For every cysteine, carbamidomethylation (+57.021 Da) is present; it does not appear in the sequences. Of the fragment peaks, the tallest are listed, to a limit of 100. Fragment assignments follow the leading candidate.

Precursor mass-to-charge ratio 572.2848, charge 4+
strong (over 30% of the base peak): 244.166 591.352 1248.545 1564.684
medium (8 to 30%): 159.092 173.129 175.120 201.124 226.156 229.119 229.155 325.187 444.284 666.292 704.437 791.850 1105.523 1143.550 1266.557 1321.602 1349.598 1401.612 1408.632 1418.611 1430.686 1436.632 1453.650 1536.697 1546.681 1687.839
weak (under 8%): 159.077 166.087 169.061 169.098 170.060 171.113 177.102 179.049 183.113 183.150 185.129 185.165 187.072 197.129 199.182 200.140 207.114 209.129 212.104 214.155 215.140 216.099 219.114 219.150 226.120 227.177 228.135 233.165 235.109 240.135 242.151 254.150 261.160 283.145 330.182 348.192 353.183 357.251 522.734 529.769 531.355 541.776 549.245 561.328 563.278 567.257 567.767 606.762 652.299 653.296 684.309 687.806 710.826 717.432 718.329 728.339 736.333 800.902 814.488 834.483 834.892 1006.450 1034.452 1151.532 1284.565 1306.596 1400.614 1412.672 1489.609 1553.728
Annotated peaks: 244.166 = y2 | 591.352 = y5 | 1564.684 = b16-H2O | 1248.545 = b13-H2O | 1430.686 = y13 | 704.437 = y6 | 444.284 = y4 | 201.124 = LS internal | 1436.632 = b15-H2O | 1266.557 = b13 | 226.156 = y2-H2O | 1349.598 = b14-H2O | 173.129 = LS-CO internal | 1687.839 = y16 | 229.119 = LD internal | 330.182 = LFS-H2O internal | 233.165 = LF-CO internal | 357.251 = y3 | 261.160 = LF internal | 169.061 = b2-H2O | 1412.672 = y13-H2O | 353.183 = b4-H2O | 235.109 = FS internal | 800.902 = y15++ | 171.113 = GL internal | 348.192 = LFS internal | 185.129 = AL internal | 242.151 = QL internal | 214.155 = QL-CO internal | 216.099 = SQ internal | 159.077 = a2 | 814.488 = y7-H2O | 187.072 = b2 | 183.113 = LS-H2O internal | 207.114 = FS-CO internal
Shortlist:
1. EGALDLSGLSAVDTSQLFSIPK and a calcium ion in place of two protons (+37.947 Da), position not fixed by the fragments - tentative, 40%
Precursor neutral mass: 2285.110 Da

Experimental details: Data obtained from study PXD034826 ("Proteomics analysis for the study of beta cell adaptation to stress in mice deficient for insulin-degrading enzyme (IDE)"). Species: Mus musculus. Conditions of this sample: strain: NOD; material: pancreatic islets. Proteolysis: trypsin. The measurements were made on timsTOF. Fragment m/z values are singly charged equivalents where a charge could be assigned, and as recorded otherwise.